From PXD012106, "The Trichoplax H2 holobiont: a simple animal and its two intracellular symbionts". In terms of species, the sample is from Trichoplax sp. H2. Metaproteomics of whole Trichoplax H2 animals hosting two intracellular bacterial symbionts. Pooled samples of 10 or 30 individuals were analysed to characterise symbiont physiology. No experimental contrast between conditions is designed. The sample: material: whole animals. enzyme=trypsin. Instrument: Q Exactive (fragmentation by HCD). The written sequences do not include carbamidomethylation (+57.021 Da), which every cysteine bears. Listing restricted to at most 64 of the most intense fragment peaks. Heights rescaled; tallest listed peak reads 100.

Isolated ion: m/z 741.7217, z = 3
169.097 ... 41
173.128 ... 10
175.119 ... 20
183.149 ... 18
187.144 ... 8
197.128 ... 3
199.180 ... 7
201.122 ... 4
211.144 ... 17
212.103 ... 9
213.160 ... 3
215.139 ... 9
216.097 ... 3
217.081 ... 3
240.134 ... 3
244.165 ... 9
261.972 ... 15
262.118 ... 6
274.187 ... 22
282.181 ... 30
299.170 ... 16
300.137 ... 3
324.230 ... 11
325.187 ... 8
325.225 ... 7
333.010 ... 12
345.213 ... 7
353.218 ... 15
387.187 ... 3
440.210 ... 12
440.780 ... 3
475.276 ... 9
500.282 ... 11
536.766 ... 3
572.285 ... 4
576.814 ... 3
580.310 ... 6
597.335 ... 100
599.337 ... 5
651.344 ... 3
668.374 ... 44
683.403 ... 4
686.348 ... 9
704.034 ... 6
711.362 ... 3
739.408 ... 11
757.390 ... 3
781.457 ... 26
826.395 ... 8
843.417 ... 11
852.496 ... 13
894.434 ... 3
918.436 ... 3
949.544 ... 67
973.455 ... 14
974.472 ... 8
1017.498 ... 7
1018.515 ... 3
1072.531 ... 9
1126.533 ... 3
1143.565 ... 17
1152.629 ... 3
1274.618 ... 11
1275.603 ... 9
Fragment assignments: 175.12 [y1 +R], 274.19 [y2 +V], 500.28 [y4 +PE], 597.34 [y5 +P], 299.17 [y5 2+], 668.37 [y6 +A], 781.46 [y7 +L], 852.50 [y8 +A], 949.54 [y9 +P], 475.28 [y9 2+], 215.14 [b2 +LT], 387.19 [b4 +GD], 711.36 [b7 +PNL], 826.40 [b8 +D], 973.46 [b9 +F], 1072.53 [b10 +V], 1143.57 [b11 +A], 1274.62 [b12 +M], 580.31 [y5-NH3], 651.34 [y6-NH3], 197.13 [b2-H2O], 1126.53 [b11-NH3], 187.14 [a2], 244.17 [a3], 169.10 [int PA], 212.10 [int PN], 282.18 [int PAL], 300.14 [int AMP], 325.19 [int PNL], 353.22 [int PALA], 440.21 [int DPNL], 686.35 [int PNLDFV]
Top candidate: LTGDPNLDFVAMPALAPPEVR (0.99)
Calculated monoisotopic mass: 2222.1405 Da; Explained intensity: 72%; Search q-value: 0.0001; Residues the ladder does not order: L1-T2, G3-D4, P5-L7, P18-E19